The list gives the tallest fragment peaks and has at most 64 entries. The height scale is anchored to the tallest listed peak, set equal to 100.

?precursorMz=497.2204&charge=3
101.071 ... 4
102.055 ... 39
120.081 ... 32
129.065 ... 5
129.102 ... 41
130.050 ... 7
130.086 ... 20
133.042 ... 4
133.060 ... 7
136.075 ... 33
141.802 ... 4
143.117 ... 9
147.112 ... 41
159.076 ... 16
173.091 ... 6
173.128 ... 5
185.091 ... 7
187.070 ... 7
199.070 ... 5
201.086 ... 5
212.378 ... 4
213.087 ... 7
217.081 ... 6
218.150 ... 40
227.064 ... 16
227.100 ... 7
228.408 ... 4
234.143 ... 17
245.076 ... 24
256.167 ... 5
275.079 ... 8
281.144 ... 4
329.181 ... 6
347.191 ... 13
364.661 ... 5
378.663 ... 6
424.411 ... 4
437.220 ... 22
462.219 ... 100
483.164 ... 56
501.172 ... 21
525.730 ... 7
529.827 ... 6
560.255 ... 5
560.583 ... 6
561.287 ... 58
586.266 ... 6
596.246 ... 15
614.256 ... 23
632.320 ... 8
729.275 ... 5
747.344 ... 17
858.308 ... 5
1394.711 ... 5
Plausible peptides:
1. EPC[Carbamidomethyl]GGLEDAVN[Deamidated]EAK	very strong
Mods: carbamidomethylation on C3 and deamidation on N11; Chemical formula: C60H96N16O26S; Error: -0.6 ppm; Explained intensity: 72%; Backbone bonds with an ion: 10 of 13; Protein match: Collagen alpha-1(VI) chain (COL6A1, P12109); Organism: Homo sapiens; Measured neutral mass: 1488.639 Da; Order not fixed by the main ion series: E1-P2, C3-G5
Labelled peaks: 102.06 a1+ | 129.10 y1-H2O+ | 130.09 y1-NH3+ | 133.04 imm. C(cam) | 147.11 y1+ | 159.08 internal DA-CO | 173.09 internal EA-CO | 187.07 internal DA | 201.09 internal EA | 217.08 internal ED-CO | 218.15 y2+ | 227.06 internal ED-H2O | 227.10 b2+ | 245.08 internal ED | 275.08 internal C[Carbamidomethyl]GG | 281.14 y5++ | 329.18 y3-H2O+ | 347.19 y3+ | 462.22 y4+ | 483.16 b5-H2O+ | 501.17 b5+ | 561.29 y5+ | 596.25 b6-H2O+ | 614.26 b6+ | 632.32 y6+ | 747.34 y7+ | 858.31 b8+

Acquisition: The sample was sourced from Homo sapiens. The sample: material: colorectal tissue, microdissected cells (FFPE); clinical group: normal mucosa. Proteolysis: trypsin. Ion dissociation was performed by HCD.